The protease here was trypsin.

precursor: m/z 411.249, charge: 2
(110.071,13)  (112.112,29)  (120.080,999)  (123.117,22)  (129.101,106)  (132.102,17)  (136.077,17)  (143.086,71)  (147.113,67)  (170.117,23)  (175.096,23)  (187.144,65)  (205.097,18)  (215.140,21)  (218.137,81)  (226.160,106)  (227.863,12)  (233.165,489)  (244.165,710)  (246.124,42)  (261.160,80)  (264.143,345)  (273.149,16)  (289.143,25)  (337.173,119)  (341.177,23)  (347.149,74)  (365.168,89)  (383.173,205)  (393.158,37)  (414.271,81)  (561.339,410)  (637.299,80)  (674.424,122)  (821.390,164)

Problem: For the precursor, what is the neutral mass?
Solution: Computed: 820.483 Da. Method: (m/z − 1.00728) × 2.

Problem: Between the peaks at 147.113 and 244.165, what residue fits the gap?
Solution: Measured gap 97.052 versus residue mass 97.053: a match to proline (P).

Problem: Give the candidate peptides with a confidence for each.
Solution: FLFGLPK - high

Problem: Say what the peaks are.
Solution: Imm-F 120.080, y1-H2O 129.101, y1 147.113, int. FG 205.097, a2 233.165, y2 244.165, b2 261.160, y4 414.271, y5 561.339, y6 674.424

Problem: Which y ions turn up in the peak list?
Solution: y1, y2, y4, y5 and y6.